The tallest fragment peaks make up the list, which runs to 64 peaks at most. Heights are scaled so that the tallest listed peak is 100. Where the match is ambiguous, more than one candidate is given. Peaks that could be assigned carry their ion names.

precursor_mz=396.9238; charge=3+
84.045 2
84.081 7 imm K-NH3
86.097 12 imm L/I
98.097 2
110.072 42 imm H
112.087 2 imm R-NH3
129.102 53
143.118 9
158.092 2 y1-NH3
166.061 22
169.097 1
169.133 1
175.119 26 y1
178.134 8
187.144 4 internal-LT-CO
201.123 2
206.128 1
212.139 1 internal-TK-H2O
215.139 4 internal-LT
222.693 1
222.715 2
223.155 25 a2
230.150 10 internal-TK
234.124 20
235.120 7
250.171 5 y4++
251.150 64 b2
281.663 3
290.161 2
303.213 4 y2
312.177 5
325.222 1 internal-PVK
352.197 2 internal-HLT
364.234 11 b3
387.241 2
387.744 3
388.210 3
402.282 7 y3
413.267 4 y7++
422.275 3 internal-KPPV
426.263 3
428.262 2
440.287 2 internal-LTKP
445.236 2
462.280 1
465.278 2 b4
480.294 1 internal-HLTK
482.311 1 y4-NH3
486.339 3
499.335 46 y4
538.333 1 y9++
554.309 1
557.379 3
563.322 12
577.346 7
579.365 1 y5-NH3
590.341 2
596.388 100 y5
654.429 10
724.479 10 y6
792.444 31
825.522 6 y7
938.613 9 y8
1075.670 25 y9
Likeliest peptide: LHLTKPPVKR
Assignment confidence: 0.99
Also possible: nothing close
Monoisotopic mass: 1187.7503 Da; Error: -0.6 ppm; Share of listed intensity explained: 66%; Bonds covered: 9 of 9; Source protein: DUF6699 domain-containing protein (BJF96_g31, A0A2J8EHD7); Organism: Verticillium dahliae; Neutral mass: 1187.750 Da; Order not fixed by the main ion series: none

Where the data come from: Source species: Verticillium dahliae JR2. Enzyme: trypsin. What were the spectra measured on? Q Exactive HF. The software merged each recognised isotope cluster into one peak at charge 1.